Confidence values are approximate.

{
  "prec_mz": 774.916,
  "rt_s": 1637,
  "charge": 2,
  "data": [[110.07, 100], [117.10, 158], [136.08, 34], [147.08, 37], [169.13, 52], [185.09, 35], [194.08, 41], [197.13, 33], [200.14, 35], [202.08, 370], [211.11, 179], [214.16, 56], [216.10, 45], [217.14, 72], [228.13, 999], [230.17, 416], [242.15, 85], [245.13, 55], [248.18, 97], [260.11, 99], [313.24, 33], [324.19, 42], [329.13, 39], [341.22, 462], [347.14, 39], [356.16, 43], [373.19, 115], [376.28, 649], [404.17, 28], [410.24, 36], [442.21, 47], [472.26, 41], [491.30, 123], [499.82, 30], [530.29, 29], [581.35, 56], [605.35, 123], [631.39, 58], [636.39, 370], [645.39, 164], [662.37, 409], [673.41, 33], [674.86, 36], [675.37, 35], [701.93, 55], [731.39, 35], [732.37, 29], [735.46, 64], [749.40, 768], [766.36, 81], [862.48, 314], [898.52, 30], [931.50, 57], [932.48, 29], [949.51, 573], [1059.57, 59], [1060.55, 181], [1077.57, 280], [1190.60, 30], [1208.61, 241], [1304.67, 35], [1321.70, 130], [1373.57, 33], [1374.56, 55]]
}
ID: VQLMQSLSGNDK[TMT6plex] (confidence 99%)
Cleavages seen: 10 of 11
Protein match: Protein MgtC (EG352_11150, A0AAD0YVM9)
Fragment assignments: y1 = 376.28; y2 = 491.30; y3 = 605.35; y4 = 662.37; y5 = 749.40; y6 = 862.48; y7 = 949.51; y8 = 1077.57; y9 = 1208.61; y10 = 1321.70; b2 = 228.13; b3 = 341.22; b4 = 472.26; y5-H2O = 731.39; y5-NH3 = 732.37; y7-H2O = 931.50; y7-NH3 = 932.48; y8-H2O = 1059.57; y8-NH3 = 1060.55; y8-H2O++ = 530.29; y9-H2O = 1190.60; y10-NH3 = 1304.67; b2-NH3 = 211.11; b3-NH3 = 324.19; a2 = 200.14; internal QL-CO = 214.16; internal QS = 216.10; internal LM-CO = 217.14; internal QL = 242.15; internal LM = 245.13; internal MQ = 260.11; internal MQS-H2O = 329.13; internal MQS = 347.14; internal QLM = 373.19; whole tag = 230.17

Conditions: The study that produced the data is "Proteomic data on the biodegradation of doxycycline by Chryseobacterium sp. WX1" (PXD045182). The sample was prepared from Chryseobacterium sp. P567. Sample conditions: strain: WX1; material: cells; time: 24 h; medium: doxycycline degradation medium. The digestion used trypsin. Mass spectrometer Orbitrap Exploris 480, fragmentation HCD.